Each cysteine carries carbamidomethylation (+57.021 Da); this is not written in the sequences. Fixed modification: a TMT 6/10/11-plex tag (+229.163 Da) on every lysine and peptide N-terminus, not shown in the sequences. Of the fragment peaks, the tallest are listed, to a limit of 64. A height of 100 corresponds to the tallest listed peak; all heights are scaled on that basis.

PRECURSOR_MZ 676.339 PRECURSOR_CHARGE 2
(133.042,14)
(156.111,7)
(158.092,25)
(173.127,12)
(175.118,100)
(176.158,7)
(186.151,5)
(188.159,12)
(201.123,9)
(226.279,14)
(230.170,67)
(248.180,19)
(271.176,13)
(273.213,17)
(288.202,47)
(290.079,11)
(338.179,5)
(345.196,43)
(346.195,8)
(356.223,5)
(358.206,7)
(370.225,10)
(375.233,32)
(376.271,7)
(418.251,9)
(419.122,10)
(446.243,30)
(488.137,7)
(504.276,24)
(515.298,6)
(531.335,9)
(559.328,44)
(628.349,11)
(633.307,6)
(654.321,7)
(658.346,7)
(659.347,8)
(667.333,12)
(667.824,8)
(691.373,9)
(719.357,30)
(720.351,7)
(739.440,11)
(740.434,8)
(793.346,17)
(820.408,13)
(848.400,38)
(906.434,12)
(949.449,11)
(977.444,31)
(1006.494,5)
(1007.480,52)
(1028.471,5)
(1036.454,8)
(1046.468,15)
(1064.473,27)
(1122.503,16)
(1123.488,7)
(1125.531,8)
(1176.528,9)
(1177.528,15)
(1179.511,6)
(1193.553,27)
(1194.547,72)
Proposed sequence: DTICEESLR (secure, 99%)
Chemical formula: C52[13C]4H95N14[15N]O21S | Backbone bonds with an ion: 8 of 8 | Protein: Outer kinetochore KNL1 complex subunit KNL1 (KNL1, Q8NG31) | Residues: 1878-1886 | Protein's organism: Homo sapiens | Measured neutral mass: 1350.663 Da | Order taken from the database: none
Fragment ions: y1 = 175.12; cleaved tag = 230.17; y8 = 1007.48; y2 = 288.20; b3 = 559.33; b1 = 345.20; b5 = 848.40; y3 = 375.23; b6 = 977.44; b4 = 719.36; b2 = 446.24; b7 = 1064.47; y1-NH3 = 158.09; y4 = 504.28; y6 = 793.35; b7-H2O = 1046.47; immonium C(cam) = 133.04; y2-NH3 = 271.18; a5 = 820.41; internal-SL-CO = 173.13; precursor-H2O++ = 667.33; y7 = 906.43; internal-CE = 290.08; a6 = 949.45; internal-CEE = 419.12; a3 = 531.34; internal-SL = 201.12; a2 = 418.25; precursor-NH3++ = 667.82; y3-NH3 = 358.21

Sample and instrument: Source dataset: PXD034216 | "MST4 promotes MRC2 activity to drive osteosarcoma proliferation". Biological source: Homo sapiens. The sample: strain: SaOS-2; material: osteosarcoma cells; tmt mix: MST4 overexpression and empty vector control, three replicates each. Digestion of the proteins employed trypsin. Tandem mass spectra were obtained on Orbitrap Fusion by means of HCD fragmentation.